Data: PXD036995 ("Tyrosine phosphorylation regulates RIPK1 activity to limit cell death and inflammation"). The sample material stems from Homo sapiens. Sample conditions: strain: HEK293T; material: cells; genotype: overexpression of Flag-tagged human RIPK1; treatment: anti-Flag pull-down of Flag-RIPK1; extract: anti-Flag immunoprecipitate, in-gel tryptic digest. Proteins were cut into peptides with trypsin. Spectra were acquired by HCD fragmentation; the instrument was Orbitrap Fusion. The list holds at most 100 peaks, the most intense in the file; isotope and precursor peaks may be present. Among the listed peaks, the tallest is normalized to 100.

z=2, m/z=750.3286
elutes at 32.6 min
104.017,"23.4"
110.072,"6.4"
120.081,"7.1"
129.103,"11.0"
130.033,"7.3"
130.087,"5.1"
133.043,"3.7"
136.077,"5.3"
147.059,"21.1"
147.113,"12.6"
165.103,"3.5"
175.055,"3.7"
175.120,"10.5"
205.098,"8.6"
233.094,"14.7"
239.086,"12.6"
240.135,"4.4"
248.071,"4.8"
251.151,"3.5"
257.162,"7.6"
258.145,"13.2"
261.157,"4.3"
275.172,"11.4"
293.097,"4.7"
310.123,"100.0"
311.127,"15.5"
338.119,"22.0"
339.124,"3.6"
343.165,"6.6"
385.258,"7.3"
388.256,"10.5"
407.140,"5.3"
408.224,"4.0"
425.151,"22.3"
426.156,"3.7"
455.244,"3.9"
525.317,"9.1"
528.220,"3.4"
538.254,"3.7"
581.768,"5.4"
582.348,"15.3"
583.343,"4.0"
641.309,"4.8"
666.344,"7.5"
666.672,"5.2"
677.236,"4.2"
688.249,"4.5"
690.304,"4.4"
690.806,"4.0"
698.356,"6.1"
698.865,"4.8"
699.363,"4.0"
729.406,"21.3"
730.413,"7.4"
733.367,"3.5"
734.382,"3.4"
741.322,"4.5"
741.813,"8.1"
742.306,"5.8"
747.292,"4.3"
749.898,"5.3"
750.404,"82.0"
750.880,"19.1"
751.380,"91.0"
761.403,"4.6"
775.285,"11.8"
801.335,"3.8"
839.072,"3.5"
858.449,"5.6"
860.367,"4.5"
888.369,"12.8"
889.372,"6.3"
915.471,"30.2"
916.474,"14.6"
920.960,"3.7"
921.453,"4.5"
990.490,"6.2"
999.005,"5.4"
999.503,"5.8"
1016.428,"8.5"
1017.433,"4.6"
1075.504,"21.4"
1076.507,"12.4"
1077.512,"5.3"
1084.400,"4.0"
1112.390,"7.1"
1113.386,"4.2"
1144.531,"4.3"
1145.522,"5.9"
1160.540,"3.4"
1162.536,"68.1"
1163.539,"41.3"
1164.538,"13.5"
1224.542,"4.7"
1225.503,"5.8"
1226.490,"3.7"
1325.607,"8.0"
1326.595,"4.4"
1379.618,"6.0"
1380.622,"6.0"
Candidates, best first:
1) C(+71.04)YSC(+57.02)GEFGHIQK (0.90)
Modifications: propionamide on C1 and carbamidomethylation on C4
Molecular formula: C64H94N18O20S2
Precursor error: +6.2 ppm
Organism: Homo sapiens
Order not shown by the fragments: F7-G8
Identified fragments: [(310.123, "a2"), (1162.536, "y10"), (1163.539, "y10 M+1"), (915.471, "y8"), (425.151, "b3"), (338.119, "b2"), (1075.504, "y9"), (729.406, "y6"), (147.059, "a1"), (311.127, "a2 M+1"), (916.474, "y8 M+1"), (1164.538, "y10 M+2"), (258.145, "y2-NH3"), (147.113, "y1"), (1076.507, "y9 M+1"), (275.172, "y2"), (129.103, "y1-H2O"), (388.256, "y3"), (525.317, "y4"), (205.098, "internal-FG"), (741.813, "p-NH3^2"), (1325.607, "y11"), (257.162, "y2-H2O"), (730.413, "y6 M+1"), (120.081, "imm(F)"), (1112.390, "b9"), (110.072, "imm(H)"), (858.449, "y7"), (581.768, "y10^2"), (1077.512, "y9 M+2"), (136.077, "imm(Y)"), (407.140, "b3-H2O"), (130.087, "y1-NH3"), (248.071, "internal-SC(+57.02)"), (741.322, "p-H2O^2"), (1144.531, "y10-H2O"), (1113.386, "b9 M+1"), (1084.400, "a9"), (455.244, "internal-FGHI"), (133.043, "imm(C(cam))"), (426.156, "b3 M+1"), (538.254, "y9^2"), (339.124, "b2 M+1"), (251.151, "internal-HI")]